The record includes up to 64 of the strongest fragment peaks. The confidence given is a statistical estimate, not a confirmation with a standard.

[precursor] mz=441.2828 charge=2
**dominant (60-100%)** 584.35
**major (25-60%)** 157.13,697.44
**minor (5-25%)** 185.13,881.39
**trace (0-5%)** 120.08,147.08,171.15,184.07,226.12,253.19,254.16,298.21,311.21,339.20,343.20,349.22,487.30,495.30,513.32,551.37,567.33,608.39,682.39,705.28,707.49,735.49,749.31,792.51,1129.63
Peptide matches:
1) LALALRPGA, probability 60%
2) ALLAPLRGA, probability 30%
More than one sequence is compatible with the scan.
Measured neutral mass: 880.551 Da
Fragment ions for the first candidate:
147.08 → y2
157.13 → a2
185.13 → b2
226.12 → y3-H2O
254.16 → int RP
298.21 → b3
311.21 → b6-NH3²⁺
349.22 → y7²⁺
513.32 → y5
567.33 → y6-NH3
584.35 → y6
697.44 → y7
707.49 → a7
735.49 → b7
792.51 → b8

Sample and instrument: Taxon: Homo sapiens. Conditions of this sample: material: primary tumor tissue (colon); clinical group: colorectal signet ring cell carcinoma; extract: HLA class I peptides (W6/32 immunoprecipitation). Protease digestion: not performed. The instrument was Orbitrap Ascend.